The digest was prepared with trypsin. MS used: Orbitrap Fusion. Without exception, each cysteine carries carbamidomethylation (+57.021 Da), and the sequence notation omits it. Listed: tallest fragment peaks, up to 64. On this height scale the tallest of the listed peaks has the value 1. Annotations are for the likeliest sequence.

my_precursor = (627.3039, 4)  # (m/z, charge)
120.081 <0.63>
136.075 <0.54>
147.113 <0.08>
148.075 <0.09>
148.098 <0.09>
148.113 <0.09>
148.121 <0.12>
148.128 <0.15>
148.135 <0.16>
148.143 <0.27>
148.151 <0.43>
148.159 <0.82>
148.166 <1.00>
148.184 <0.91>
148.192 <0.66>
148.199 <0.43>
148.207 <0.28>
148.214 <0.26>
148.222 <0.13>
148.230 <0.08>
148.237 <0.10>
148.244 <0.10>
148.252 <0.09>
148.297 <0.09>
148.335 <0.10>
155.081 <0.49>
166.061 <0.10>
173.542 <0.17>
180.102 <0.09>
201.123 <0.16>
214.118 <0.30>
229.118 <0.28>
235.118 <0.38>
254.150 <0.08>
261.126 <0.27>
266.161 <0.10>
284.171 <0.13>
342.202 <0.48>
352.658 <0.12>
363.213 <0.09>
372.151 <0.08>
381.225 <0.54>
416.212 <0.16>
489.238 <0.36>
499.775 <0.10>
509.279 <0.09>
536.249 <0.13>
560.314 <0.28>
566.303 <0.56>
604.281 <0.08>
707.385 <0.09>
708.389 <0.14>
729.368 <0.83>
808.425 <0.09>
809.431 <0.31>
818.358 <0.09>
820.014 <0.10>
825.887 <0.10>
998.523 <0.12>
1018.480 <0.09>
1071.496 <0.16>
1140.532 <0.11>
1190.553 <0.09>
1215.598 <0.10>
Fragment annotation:
y1 147.113
y2 284.171
y3 381.225
y5 509.279
y6 566.303
y7 729.368
y12 1215.598
y17++ 825.887
b2 229.118
b3 342.202
b4 489.238
y2-H2O 266.161
y3-H2O 363.213
a2 201.123
int. GVG 214.118
int. PGV 254.150
immonium F 120.081
immonium Y 136.075
ID: LDLM[Oxidation]PGVGGPGSGHGPNFAYGGAPHK
Reliability: fairly high
Chemical formula: C111H164N32O33S
Precursor mass error: +0.2 ppm
Intensity explained: 35%
Measured neutral mass: 2505.186 Da
Order not fixed by the main ion series: L1-D2, P5-G9, P10-H14, G15-A19, G22-A23